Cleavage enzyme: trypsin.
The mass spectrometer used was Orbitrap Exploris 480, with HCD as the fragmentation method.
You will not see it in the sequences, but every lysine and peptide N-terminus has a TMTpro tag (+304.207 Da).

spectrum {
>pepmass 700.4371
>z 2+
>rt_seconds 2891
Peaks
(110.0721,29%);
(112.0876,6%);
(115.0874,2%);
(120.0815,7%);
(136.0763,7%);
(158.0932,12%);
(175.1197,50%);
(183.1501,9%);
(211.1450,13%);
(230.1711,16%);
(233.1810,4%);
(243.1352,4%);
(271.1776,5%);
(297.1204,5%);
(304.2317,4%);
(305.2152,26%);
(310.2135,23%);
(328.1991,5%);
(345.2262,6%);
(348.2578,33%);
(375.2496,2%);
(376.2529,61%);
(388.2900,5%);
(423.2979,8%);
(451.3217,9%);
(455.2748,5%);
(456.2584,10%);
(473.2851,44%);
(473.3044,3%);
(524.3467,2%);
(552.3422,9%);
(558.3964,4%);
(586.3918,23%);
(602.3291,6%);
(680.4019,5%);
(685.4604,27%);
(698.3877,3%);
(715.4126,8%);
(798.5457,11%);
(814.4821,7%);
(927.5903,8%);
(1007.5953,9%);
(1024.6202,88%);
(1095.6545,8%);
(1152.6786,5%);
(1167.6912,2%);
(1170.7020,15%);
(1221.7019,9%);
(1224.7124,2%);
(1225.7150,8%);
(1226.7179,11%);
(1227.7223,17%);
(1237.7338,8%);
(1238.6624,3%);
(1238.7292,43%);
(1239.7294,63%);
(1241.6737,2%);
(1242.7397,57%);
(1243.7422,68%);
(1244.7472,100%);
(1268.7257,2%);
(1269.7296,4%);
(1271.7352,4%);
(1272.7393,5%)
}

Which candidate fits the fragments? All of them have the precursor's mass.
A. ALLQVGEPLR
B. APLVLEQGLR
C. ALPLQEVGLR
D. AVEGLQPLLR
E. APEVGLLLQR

B, peptide APLVLEQGLR.

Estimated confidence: almost certain
What each peak is:
Imm-R-NH3	112.0876
y1-NH3	158.0932
y1	175.1197
int PL-CO	183.1501
int PL	211.1450
int LE	243.1352
y2-NH3	271.1776
tag ion	305.2152
int PLV	310.2135
y3-NH3	328.1991
y3	345.2262
a1	348.2578
b1	376.2529
int PLVL	423.2979
y4-H2O	455.2748
y4-NH3	456.2584
y4	473.2851
b2	473.3044
int PLVLE	552.3422
a3	558.3964
b3	586.3918
y5	602.3291
int PLVLEQ	680.4019
b4	685.4604
y6-NH3	698.3877
y6	715.4126
b5	798.5457
y7	814.4821
b6	927.5903
y9-NH3	1007.5953
y9	1024.6202